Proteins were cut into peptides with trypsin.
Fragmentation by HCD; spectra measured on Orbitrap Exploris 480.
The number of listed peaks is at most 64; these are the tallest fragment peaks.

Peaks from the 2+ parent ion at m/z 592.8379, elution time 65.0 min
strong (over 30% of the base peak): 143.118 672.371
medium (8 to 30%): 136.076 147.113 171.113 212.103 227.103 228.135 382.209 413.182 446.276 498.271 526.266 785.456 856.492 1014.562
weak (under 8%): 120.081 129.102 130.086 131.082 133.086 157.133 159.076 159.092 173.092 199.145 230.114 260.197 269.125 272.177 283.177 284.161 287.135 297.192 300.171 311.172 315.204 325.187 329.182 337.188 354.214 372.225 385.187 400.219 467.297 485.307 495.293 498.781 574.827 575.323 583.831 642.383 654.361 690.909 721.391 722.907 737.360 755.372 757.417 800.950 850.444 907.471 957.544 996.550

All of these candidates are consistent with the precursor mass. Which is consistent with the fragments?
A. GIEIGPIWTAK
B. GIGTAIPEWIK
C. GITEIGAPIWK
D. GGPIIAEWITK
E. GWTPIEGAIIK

Answer B: GIGTAIPEWIK. In terms of matched b and y ions, the counts are 3 for A, 13 for B, 4 for C, 3 for D and 2 for E.

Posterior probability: 0.99
Ion assignments:
129.102  y1-18
130.086  y1-17
131.082  internal GT-28
143.118  a2
147.113  y1
159.076  internal GT
159.092  immonium W
171.113  b2
173.092  internal TA
212.103  internal GTA-18
227.103  internal PE
228.135  b3
230.114  internal GTA
260.197  y2
272.177  internal WI-28
300.171  internal WI
311.172  b4-18
329.182  b4
372.225  a5
382.209  b5-18
400.219  b5
413.182  internal PEW
446.276  y3
495.293  b6-18
498.781  y9-18^2
526.266  internal IPEW
575.323  y4
583.831  precursor-18^2
654.361  y5-18
672.371  y5
721.391  b8-18
785.456  y6
856.492  y7
907.471  b9-18
957.544  y8
996.550  y9-18
1014.562  y9